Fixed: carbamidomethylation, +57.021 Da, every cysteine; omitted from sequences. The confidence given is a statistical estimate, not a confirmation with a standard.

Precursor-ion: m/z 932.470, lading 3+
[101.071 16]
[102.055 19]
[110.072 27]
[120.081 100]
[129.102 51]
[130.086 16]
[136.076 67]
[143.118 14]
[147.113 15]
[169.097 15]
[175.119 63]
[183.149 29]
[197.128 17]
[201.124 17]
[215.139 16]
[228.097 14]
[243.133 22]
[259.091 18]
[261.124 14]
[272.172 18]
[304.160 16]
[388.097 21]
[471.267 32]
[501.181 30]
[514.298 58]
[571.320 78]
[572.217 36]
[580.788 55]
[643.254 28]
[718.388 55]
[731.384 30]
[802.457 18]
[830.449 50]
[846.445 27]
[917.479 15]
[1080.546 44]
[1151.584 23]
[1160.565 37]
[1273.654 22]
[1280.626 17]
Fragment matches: 101.07 -> Q immonium; 102.06 -> E immonium; 120.08 -> F immonium; 136.08 -> Y immonium; 175.12 -> y1+; 201.12 -> LS internal; 215.14 -> EL-CO internal; 243.13 -> EL internal; 259.09 -> EE internal; 261.12 -> PY internal; 304.16 -> y2+; 471.27 -> b4+; 514.30 -> y4+; 571.32 -> y5+; 580.79 -> b10++; 718.39 -> y6+; 731.38 -> b6+; 802.46 -> a7+; 830.45 -> b7+; 846.45 -> y7+; 917.48 -> b8+; 1080.55 -> y9+; 1151.58 -> y10+; 1160.57 -> b10+; 1273.65 -> b11+; 1280.63 -> y11+
Candidates:
1) RNLSPYVSNELLEEAFSQFGPIER (near certain)
Mods: none | Calculated monoisotopic mass: 2794.3926 Da | Explained intensity: 74% | Bonds covered: 15 of 23 | Measured neutral mass: 2794.388 Da | Order taken from the database: R1-S4, P5-Y6, N9-E10, L12-E13, F16-S17, P21-I22

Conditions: Species of origin: Homo sapiens. Sample details: material: peripheral blood mononuclear cells; treatment: untreated control; extract: nuclear proteins; method: Q Exactive LC-MS/MS. Fragmentation type: HCD.